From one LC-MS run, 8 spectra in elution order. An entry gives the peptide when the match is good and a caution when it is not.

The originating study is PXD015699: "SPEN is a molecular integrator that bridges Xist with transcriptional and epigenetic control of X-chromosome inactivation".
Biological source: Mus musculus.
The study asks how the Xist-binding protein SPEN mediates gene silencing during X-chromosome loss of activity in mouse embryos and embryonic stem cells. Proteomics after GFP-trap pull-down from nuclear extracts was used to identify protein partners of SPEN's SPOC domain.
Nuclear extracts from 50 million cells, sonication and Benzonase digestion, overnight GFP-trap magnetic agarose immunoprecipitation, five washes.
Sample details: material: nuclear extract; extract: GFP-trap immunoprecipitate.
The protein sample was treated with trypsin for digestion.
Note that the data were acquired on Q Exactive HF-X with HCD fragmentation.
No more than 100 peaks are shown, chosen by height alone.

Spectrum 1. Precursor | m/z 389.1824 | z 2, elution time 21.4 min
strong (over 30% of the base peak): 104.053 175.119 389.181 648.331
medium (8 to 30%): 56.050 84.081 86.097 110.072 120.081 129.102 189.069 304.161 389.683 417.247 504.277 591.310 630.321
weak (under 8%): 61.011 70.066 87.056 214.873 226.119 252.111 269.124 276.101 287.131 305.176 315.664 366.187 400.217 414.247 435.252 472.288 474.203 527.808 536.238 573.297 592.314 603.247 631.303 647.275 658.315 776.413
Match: M[+15.9949]GS[-18.0106]SIER
Certainty: 0.90
Marked peaks:
imm(M): 104.053
p²⁺: 389.181
y1: 175.119
imm(L/I): 86.097
y4: 504.277
p²⁺ M+1: 389.683
y6: 630.321
y3: 417.247
y2: 304.161
y2-NH3: 287.131
y6²⁺: 315.664
b6: 603.247
b5: 474.203
y5: 573.297
y3-NH3: 400.217

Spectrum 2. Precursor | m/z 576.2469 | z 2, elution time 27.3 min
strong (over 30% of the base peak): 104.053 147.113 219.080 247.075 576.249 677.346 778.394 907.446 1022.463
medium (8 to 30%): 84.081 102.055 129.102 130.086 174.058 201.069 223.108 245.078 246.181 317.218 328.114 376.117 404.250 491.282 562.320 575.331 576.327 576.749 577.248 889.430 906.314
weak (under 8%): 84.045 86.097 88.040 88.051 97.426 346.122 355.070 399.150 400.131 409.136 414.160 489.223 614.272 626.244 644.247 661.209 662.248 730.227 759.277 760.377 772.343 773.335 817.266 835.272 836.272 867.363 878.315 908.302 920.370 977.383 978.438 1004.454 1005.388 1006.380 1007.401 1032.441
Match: M[+15.9949]D[-18.0106]ETDASSAVK
Certainty: 0.85
Marked peaks:
imm(M): 104.053
p²⁺: 576.249
y8: 778.394
y1: 147.113
y7: 677.346
y6: 562.320
p²⁺ M+1: 576.749
y1-H2O: 129.102
y5: 491.282
y1-NH3: 130.086
y2: 246.181
b9: 906.314
y4: 404.250
y3: 317.218
imm(K-NH3): 84.081
y9-H2O: 889.430
imm(E): 102.055
p²⁺ M+2: 577.248
internal D[-18.0106]ET: 328.114
internal ETD: 346.122
y10: 1004.454
b8-H2O: 817.266
b10: 1005.388
b8: 835.272
a9: 878.315
imm(E-H2O): 84.045
a10: 977.383
y8-H2O: 760.377
b6: 661.209
imm(D): 88.040
b8 M+1: 836.272

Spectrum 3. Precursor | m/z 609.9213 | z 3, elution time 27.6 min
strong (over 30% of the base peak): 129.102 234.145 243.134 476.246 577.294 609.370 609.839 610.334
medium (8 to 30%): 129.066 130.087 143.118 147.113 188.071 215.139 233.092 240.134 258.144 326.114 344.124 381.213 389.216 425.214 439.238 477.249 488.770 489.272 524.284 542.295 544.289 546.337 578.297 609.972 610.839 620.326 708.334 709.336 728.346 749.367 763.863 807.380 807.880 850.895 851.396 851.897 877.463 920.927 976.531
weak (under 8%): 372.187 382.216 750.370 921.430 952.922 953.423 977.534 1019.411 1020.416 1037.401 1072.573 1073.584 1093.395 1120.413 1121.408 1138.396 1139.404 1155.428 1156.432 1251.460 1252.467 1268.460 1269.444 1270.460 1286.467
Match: EKGGAVM[+15.9949]CE[-18.0106]NCMTSNQK
Certainty: 0.65
Could also be: EKGGAVMCE[-18.0106]NCM[+15.9949]TSNQK (confidence 0.15)
Positional isomers that this scan does not fully resolve.
Marked peaks (best match):
y1-H2O: 129.102
y5: 577.294
y4: 476.246
y6: 708.334
b2-H2O: 240.134
y1: 147.113
b6-H2O: 524.284
b2: 258.144
b6: 542.295
y3: 389.216
y5 M+1: 578.297
y1-NH3: 130.087
y6 M+1: 709.336
b5-H2O: 425.214
y4 M+1: 477.249
b11: 1120.413
b4: 372.187
b11 M+1: 1121.408
y11-NH3: 1269.444
y11: 1286.467
b12 M+1: 1252.467
b12: 1251.460
y11-H2O: 1268.460

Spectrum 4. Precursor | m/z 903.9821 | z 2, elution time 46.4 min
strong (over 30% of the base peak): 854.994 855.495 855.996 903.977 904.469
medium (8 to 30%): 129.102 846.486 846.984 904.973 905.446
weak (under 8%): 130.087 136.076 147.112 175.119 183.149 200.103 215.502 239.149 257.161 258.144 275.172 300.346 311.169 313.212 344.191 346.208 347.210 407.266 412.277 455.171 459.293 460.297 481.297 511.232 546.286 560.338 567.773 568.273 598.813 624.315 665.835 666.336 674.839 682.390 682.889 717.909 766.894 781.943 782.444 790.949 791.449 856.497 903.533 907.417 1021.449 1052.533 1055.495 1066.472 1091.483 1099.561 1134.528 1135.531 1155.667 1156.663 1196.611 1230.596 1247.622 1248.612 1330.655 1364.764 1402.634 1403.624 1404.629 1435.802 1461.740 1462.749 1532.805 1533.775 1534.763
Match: RRVS[+79.9663]QEANLLTLAQK
Certainty: 0.95
Marked peaks:
p-H3PO4²⁺: 854.994
p-H3PO4²⁺ M+1: 855.495
p-H3PO4²⁺ M+2: 855.996
p²⁺: 903.977
y1-H2O: 129.102
p-H3PO4²⁺ M+3: 856.497
b11-H2O²⁺: 665.835
y3: 346.208
b11-H2O²⁺ M+1: 666.336
y5: 560.338
b14-H3PO4²⁺: 781.943
b14-H3PO4²⁺ M+1: 782.444
y2-NH3: 258.144
y1: 147.112
y4: 459.293
b9²⁺: 567.773
b13-H3PO4²⁺: 717.909
b13²⁺: 766.894
y2: 275.172
b10: 1247.622
b11²⁺: 674.839
y2-H2O: 257.161
b10²⁺: 624.315
b12-H3PO4²⁺ M+1: 682.889
b4-H3PO4: 481.297
b8²⁺: 511.232
b9²⁺ M+1: 568.273
internal AQ: 200.103
b12-H3PO4²⁺: 682.390
y1-NH3: 130.087
b11-H2O: 1330.655
b8: 1021.449
b7: 907.417
b2: 313.212
y4 M+1: 460.297
b3: 412.277
b10-NH3: 1230.596
y3 M+1: 347.210

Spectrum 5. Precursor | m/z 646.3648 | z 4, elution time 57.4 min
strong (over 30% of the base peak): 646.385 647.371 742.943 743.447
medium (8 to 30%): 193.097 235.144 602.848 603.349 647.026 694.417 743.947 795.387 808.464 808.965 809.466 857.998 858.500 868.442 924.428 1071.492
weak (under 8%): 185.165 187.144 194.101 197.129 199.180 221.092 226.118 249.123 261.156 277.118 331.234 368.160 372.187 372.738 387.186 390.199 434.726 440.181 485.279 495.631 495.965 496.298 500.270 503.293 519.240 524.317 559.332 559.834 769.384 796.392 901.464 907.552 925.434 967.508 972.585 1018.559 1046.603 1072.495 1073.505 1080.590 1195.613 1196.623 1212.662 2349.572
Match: LGPQASSQVVMPPLVR[+14.0157]GAQIHNIR
Certainty: 0.30
Marked peaks:
y13²⁺: 742.943
y13²⁺ M+1: 743.447
y14²⁺: 808.464
y14²⁺ M+1: 808.965
y15²⁺: 857.998
y13²⁺ M+2: 743.947
y12²⁺: 694.417
y15²⁺ M+1: 858.500
y14²⁺ M+2: 809.466
y13³⁺: 495.631
y13³⁺ M+1: 495.965
b8: 769.384
b12: 1195.613
y13³⁺ M+2: 496.298
b12 M+1: 1196.623

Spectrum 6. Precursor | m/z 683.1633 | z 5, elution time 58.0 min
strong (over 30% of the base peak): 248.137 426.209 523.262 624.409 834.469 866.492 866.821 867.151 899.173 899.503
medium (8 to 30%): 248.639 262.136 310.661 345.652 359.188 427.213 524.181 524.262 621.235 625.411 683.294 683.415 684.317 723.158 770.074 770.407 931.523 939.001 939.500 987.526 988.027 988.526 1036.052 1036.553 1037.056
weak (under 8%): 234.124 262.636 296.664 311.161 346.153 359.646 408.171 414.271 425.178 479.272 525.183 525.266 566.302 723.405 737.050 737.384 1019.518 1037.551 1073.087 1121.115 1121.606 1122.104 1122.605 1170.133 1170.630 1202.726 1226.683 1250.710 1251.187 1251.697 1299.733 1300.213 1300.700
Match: REGT[+79.9663]PPPPPPPRDLTETYKPRPLDPLGPLK
Certainty: 0.80
Marked peaks:
y23³⁺ M+1: 866.821
y23³⁺ M+2: 867.151
y23³⁺: 866.492
b4-H3PO4: 426.209
b5-H3PO4: 523.262
y6: 624.409
b5-H3PO4²⁺: 262.136
b5: 621.235
b6-H3PO4²⁺: 310.661
y6 M+1: 625.411
b7-H3PO4²⁺: 359.188
b4-H3PO4 M+1: 427.213
b5-H3PO4 M+1: 524.262
b4: 524.181
b6²⁺: 359.646
y4: 414.271
b6-H3PO4²⁺ M+1: 311.161
b5-H3PO4²⁺ M+1: 262.636
b7²⁺: 408.171
b4 M+1: 525.183
y11: 1202.726
b5-H3PO4 M+2: 525.266
y22²⁺: 1250.710

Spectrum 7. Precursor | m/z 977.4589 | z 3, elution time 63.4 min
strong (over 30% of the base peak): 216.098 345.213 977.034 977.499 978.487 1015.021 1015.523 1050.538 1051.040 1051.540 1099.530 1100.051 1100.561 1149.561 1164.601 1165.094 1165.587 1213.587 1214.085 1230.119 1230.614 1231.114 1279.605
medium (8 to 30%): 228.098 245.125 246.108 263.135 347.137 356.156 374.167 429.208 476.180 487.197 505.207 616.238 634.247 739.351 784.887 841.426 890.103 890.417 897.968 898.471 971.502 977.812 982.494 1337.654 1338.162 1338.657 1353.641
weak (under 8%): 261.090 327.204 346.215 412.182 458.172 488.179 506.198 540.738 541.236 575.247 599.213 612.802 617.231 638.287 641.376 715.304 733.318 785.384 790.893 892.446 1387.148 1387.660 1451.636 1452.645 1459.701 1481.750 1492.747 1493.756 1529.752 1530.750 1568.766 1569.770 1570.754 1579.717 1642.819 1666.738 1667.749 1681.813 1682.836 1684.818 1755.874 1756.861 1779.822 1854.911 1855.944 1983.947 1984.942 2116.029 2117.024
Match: SASQMEVASFLLSKENQPEDRGT[+79.9663]PTK
Certainty: 0.98
Marked peaks:
y21-H3PO4²⁺ M+1: 1165.094
y22-H3PO4²⁺ M+1: 1230.614
y19-H3PO4²⁺ M+1: 1051.040
y19-H3PO4²⁺: 1050.538
y21-H3PO4²⁺: 1164.601
internal SQ: 216.098
y22-H3PO4²⁺: 1230.119
y3: 345.213
y19²⁺: 1099.530
y21-H3PO4²⁺ M+2: 1165.587
y21²⁺ M+1: 1214.085
y19-H3PO4²⁺ M+2: 1051.540
y22-H3PO4²⁺ M+2: 1231.114
y21²⁺: 1213.587
y18-H3PO4²⁺ M+1: 1015.523
y18-H3PO4²⁺: 1015.021
b4-H2O: 356.156
y9-H3PO4: 982.494
b4: 374.167
y15²⁺: 890.417
b5: 505.207
y17-H3PO4²⁺: 971.502
b6: 634.247
b3: 246.108
y6: 739.351
b6-H2O: 616.238
y24-H3PO4²⁺: 1337.654
y24-H3PO4²⁺ M+1: 1338.162
y16-H3PO4²⁺ M+1: 898.471
y24-H3PO4²⁺ M+2: 1338.657
y15-H3PO4²⁺: 841.426
y16-H3PO4²⁺: 897.968
internal SQME: 476.180
y12-H3PO4: 1353.641
b5-H2O: 487.197
y14-H3PO4²⁺: 784.887
internal SQM: 347.137
b3-H2O: 228.098
b7: 733.318
y3 M+1: 346.215
internal ME: 261.090
y6-H3PO4: 641.376
y3-H2O: 327.204
b7-H2O: 715.304
y14-H3PO4²⁺ M+1: 785.384
y14-H3PO4: 1568.766
b5-NH3: 488.179
y14-H3PO4 M+1: 1569.770
y14 M+1: 1667.749
y11-H3PO4²⁺: 612.802
y14: 1666.738
y9²⁺ M+1: 541.236
y9²⁺: 540.738
y15: 1779.822
y13: 1579.717

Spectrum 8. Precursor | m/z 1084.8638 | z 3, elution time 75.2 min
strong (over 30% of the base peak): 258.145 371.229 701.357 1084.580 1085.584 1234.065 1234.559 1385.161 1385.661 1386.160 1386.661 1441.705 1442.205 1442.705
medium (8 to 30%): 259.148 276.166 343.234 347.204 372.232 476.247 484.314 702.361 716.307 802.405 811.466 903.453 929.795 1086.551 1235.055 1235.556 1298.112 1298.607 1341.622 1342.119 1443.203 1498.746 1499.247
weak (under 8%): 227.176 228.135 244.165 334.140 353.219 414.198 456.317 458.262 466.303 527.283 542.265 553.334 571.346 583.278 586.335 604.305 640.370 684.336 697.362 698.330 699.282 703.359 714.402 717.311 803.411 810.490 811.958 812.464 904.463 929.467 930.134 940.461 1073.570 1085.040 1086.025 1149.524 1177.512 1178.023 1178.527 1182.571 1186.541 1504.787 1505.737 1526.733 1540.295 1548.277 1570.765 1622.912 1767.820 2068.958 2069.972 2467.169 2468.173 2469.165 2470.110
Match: SAVLISSKPGCFVAGAD[-18.0106]INM[+15.9949]LSSCTTPQEATR
Certainty: 0.10
Could also be: SAVLISSKPGCFVAGADINM[+15.9949]LS[-18.0106]SCTTPQEATR (confidence 0.10); SAVLISSKPGCFVAGADINM[+15.9949]LSS[-18.0106]CTTPQEATR (confidence 0.10)
Positional isomers that this scan does not fully resolve.
Marked peaks (best match):
b3: 258.145
y6: 701.357
b4: 371.229
y24²⁺ M+1: 1234.559
y24²⁺: 1234.065
y24²⁺ M+2: 1235.055
y6 M+1: 702.361
y26²⁺ M+1: 1342.119
y26²⁺: 1341.622
y7: 802.405
b5: 484.314
y25²⁺ M+1: 1298.607
y8: 903.453
y3: 347.204
y24²⁺ M+3: 1235.556
y25²⁺: 1298.112
b3 M+1: 259.148
a4: 343.234
b4 M+1: 372.232
y4: 476.247
y2: 276.166
b4-H2O: 353.219
y7 M+1: 803.411
b6: 571.346
a5: 456.317
y8 M+1: 904.463
y6 M+2: 703.359
b5-H2O: 466.303
internal IN: 228.135
internal LI: 227.176
b7-H2O: 640.370
b6-H2O: 553.334
y5: 604.305
y6-NH3: 684.336